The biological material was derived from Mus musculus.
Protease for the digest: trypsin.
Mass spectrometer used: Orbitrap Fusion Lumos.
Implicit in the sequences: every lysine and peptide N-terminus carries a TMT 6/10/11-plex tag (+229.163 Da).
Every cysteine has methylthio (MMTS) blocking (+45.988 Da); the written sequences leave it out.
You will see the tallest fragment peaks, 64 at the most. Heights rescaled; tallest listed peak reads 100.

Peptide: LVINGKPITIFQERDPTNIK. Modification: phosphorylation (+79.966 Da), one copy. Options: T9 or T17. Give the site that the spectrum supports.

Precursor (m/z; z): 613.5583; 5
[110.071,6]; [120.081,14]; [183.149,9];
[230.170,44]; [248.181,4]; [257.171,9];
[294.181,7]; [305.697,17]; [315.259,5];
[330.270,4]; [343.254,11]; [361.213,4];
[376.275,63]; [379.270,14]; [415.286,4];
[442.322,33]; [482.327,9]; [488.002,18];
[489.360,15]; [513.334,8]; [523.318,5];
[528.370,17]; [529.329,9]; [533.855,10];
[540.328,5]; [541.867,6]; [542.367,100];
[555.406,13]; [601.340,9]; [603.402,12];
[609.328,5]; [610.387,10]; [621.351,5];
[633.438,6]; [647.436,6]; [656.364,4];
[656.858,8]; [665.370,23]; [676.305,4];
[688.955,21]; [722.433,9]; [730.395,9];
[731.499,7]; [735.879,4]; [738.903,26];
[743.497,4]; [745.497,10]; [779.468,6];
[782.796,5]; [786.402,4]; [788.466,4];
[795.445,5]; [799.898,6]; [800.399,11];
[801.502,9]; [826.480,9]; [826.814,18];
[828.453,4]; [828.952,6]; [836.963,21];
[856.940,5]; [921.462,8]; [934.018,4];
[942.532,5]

Site: T9. Peptide: LVINGKPIT[+79.9663]IFQERDPTNIK. The site that agrees with y8++ at 601.340, y9++ at 665.370 and y10++ at 738.903 is T9 and not T17.

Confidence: confident, 99%
Peak labels:
- b6++, 542.37
- y1, 376.28
- intact tag, 230.17
- b2, 442.32
- y10++, 738.90
- y9++, 665.37
- b9-H3PO4++, 688.96
- y12-H3PO4++, 836.96
- y2, 489.36
- immonium F, 120.08
- b3, 555.41
- y3, 603.40
- b1, 343.25
- b6-NH3++, 533.86
- b10-H3PO4++, 745.50
- y8++, 601.34
- y5, 801.50
- y10-NH3++, 730.40
- internal NGK, 529.33
- y9-NH3++, 656.86
- b8++, 647.44
- y11++, 795.45
- a1, 315.26
- y9-H2O++, 656.36
- internal GK, 415.29